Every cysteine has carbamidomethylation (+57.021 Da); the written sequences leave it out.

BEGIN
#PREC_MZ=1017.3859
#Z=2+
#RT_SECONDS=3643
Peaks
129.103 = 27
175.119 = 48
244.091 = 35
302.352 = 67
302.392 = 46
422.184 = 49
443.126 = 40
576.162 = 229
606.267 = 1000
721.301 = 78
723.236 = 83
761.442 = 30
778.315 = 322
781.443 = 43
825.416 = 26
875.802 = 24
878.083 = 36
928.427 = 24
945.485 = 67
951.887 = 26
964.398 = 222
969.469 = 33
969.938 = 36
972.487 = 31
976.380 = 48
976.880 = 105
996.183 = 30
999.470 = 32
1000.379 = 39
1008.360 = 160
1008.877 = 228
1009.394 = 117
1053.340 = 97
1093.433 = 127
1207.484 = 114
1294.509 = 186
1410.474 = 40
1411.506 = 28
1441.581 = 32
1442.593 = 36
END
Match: QDSM(ox)DFSNEWGDPSSCR (firm)
Calculated mass: 2032.7527 Da | Matched intensity: 76% | Backbone bonds with an ion: 11 of 16 | Protein: Serine/threonine-protein kinase LATS1 (LATS1, O95835) | Neutral mass: 2032.757 Da
Peak identities:
mz,ion
606.267,y5+
778.315,y7+
576.162,b5-NH3+
1008.877,parent-NH3++
964.398,y8+
1294.509,y11+
1008.360,parent-H2O++
1093.433,y9+
1207.484,y10+
1053.340,b9-NH3+
723.236,b6-NH3+
721.301,y6+
422.184,y3+
175.119,y1+
1410.474,b12-H2O+
1442.593,y12+ isotope
244.091,b2+
1441.581,y12+

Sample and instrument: The sample comes from Homo sapiens. Conditions of this sample: material: cultured breast cancer cells; fraction: 01. Proteins were cut into peptides with trypsin. Which fragmentation method? HCD.